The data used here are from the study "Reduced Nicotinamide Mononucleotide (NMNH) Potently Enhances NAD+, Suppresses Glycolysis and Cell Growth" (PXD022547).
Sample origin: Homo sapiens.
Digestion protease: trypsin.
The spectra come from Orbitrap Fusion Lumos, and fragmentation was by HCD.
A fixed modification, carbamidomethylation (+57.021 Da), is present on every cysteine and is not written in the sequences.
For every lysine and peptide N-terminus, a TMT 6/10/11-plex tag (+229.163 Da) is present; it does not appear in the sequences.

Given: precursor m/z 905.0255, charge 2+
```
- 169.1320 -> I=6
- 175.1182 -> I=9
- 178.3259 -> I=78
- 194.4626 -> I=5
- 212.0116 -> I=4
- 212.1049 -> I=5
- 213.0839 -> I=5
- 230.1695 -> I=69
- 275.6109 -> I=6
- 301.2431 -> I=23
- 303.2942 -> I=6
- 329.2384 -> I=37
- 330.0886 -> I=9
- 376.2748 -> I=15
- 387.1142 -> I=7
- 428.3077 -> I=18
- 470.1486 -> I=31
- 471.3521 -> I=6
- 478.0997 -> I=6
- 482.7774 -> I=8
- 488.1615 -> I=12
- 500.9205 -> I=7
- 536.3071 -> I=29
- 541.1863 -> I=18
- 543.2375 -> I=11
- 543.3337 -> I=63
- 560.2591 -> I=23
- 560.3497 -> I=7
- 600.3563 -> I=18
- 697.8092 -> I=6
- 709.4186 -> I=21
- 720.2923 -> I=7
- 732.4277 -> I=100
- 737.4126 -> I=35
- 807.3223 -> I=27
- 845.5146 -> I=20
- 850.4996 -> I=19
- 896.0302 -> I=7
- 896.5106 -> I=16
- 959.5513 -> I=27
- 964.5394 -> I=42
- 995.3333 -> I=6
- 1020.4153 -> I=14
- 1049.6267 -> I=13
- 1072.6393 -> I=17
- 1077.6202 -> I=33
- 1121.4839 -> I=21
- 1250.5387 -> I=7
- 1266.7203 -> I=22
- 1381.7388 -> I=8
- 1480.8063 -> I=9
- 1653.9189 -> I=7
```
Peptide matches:
#1 VVDGHLNLPVCK, high, 99%
Modifications: only the fixed ones | Theoretical neutral mass: 1808.0384 Da | Mass error: -1.1 ppm | Matched intensity: 66% | Backbone bonds with an ion: 10 of 11 | Organism: Homo sapiens | Observed mass: 1808.036 Da | Stretches of unproven order: P9-V10
Annotation:
376.2748	y1
536.3071	y2
732.4277	y4
845.5146	y5
959.5513	y6
1072.6393	y7
1266.7203	y9
1381.7388	y10
1480.8063	y11
329.2384	b1
428.3077	b2
543.3337	b3
600.3563	b4
737.4126	b5
850.4996	b6
964.5394	b7
482.7774	b7^2
1077.6202	b8
301.2431	a1
709.4186	a5
1049.6267	a8
896.0302	prec-H2O^2
896.5106	prec-NH3^2
230.1695	intact tag